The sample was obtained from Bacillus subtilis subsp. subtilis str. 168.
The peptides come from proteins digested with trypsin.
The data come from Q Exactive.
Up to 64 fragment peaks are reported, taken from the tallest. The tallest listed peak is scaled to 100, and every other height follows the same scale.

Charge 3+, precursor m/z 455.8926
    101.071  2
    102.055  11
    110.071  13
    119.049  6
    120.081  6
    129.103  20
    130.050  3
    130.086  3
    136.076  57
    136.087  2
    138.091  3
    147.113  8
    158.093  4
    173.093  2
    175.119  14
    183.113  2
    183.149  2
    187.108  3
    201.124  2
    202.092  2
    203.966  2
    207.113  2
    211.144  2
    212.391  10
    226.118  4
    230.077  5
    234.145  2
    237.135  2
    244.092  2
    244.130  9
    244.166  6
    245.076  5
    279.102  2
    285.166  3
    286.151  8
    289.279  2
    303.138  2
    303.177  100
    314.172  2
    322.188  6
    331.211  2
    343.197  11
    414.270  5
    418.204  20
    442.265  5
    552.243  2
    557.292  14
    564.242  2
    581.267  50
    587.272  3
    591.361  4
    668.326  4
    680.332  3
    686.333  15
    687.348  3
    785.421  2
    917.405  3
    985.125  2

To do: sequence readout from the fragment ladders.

For the precursor at m/z 455.8926 in charge state 3+, the neutral mass is 1364.656 Da.

The y series is read from the C-terminus and starts from water plus a proton (19.018):
y1 175.119: +156.101 = R
y2 303.177: +128.058 = Q
y3 418.204: +115.027 = D
y4 581.267: +163.063 = Y
y5 680.332: +99.065 = V
Remainder from the last y ion to MH+: 685.33 = a gap that this step does not resolve

Take a proton (1.007) as the start and read the b series from the N-terminus:
b2 244.130: +243.123 = a gap that fits D + K, or R + S (order open)
b3 343.197: +99.067 = V
b4 442.265: +99.068 = V
b5 557.292: +115.027 = D
b6 686.333: +129.041 = E

Sequence with mass gaps: <243.123>VVDEVYDQR.

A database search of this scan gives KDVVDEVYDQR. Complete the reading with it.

243.123 Da is KD, whose residues add up to 243.122.
Calculated mass 1364.657 Da; observed 1364.656 Da.

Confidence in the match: 0.99
Fragment ions: 101.071: Q immonium, 102.055: E immonium, 136.076: Y immonium, 158.093: y1-NH3+, 175.119: y1+, 226.118: b2-H2O+, 244.092: internal-DQ, 244.130: b2+, 245.076: internal-DE, 285.166: y2-H2O+, 286.151: y2-NH3+, 303.177: y2+, 314.172: internal-DVV, 343.197: b3+, 414.270: a4+, 418.204: y3+, 442.265: b4+, 557.292: b5+, 564.242: y4-NH3+, 581.267: y4+, 587.272: b10-H2O++, 668.326: b6-H2O+, 680.332: y5+, 686.333: b6+